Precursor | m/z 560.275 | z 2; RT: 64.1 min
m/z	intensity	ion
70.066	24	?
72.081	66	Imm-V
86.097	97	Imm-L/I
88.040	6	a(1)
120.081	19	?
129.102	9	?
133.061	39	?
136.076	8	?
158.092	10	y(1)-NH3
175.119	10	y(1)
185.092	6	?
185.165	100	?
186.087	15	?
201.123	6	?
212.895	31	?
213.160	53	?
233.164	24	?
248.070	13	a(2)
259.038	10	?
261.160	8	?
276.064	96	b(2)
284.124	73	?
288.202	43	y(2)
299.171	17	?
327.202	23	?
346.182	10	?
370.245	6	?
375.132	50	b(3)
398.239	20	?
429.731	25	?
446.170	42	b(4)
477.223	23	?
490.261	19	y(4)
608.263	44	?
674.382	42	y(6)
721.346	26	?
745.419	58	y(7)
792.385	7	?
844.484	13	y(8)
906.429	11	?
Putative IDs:
1. DC(+57.02)VAIASDLR [very high]
Modifications: carbamidomethylation on C2
Chemical formula: C45H78N14O17S
Calculated mass: 1118.5390 Da
Explained intensity: 47%
From protein: Proteasome subunit beta (CNAG_00385, J9VEP5)
Position in protein: 18-27
Organism: Cryptococcus neoformans
Observed mass: 1118.535 Da
Another precursor seems to contribute: LVNALMMNGR (2+, m/z 559.79): b(2) 213.160, b(3) 327.202, y(3) 346.182, b(4) 398.239, y(4) 477.223, y(5) 608.263, y(6) 721.346, y(7) 792.385, y(8) 906.429

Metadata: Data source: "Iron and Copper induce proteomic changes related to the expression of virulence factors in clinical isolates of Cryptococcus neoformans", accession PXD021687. The sample analysed here came from Cryptococcus neoformans VNI. Experimental condition: strain: clinical isolate 2807 (VNI); material: cytoplasmic protein extract of yeast cells; medium: minimal medium. The enzyme used for digestion was trypsin. The mass spectrometer used for acquisition was Q Exactive HF.